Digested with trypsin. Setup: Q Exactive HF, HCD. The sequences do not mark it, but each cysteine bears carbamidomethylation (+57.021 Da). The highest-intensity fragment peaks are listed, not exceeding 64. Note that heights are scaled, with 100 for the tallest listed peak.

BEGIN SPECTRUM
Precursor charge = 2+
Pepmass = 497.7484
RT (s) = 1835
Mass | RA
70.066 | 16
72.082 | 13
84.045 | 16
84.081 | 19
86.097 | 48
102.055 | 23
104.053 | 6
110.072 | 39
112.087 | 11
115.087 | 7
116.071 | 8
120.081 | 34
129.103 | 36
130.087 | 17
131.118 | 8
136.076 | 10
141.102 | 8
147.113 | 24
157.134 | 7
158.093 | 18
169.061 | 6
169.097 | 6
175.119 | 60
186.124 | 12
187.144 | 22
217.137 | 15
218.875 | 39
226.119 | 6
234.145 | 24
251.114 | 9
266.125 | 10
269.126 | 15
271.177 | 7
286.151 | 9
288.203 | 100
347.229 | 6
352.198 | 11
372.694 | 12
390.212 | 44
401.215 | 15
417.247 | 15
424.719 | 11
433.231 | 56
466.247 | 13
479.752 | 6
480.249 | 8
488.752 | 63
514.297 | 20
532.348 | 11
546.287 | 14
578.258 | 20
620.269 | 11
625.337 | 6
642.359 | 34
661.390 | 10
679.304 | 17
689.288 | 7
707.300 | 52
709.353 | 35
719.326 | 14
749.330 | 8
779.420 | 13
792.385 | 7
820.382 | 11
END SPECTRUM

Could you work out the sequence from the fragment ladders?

The neutral mass calculated from the precursor m/z 497.7484 and charge 2+ is 993.482 Da.

y ladder, read from the C-terminal end, beginning with water plus a proton (19.018):
y1 175.119: +156.101 = R
y2 288.203: +113.084 = L/I
y3 417.247: +129.044 = E
y4 546.287: +129.040 = E
y5 709.353: +163.066 = Y
Going from the last y ion to the whole peptide (MH+): 285.14 = a gap that fits E + R, or V + W (order open)

The b ladder begins at 1.007 (a proton) and is read from the N-terminus:
b2 286.151: +285.144 = a gap that fits E + R, or V + W (order open)
b4 578.258: +292.107 = a gap that fits E + Y (order open)
b5 707.300: +129.042 = E
b6 820.382: +113.082 = L/I
Gap between the last b ion and the whole peptide (MH+, less water): 156.10 = R

Partial sequence: [gap 285.144]YEELR. Each L may be isoleucine.

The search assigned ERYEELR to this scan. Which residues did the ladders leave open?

The gap of 285.144 is ER, calculated 285.144.
The whole peptide comes to 993.488 Da, against 993.482 measured.

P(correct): 90%
Peak annotations: y1 175.119 | y2 288.203 | y3 417.247 | y4 546.287 | y5 709.353 | y6^2 433.231 | b2 286.151 | b4 578.258 | b5 707.300 | b6 820.382 | y1-NH3 158.093 | y2-NH3 271.177 | y6-NH3^2 424.719 | b2-NH3 269.126 | b5-H2O 689.288 | a1 102.055 | a5 679.304 | a6 792.385 | imm E-H2O 84.045 | imm L/I 86.097 | imm R-NH3 112.087 | imm Y 136.076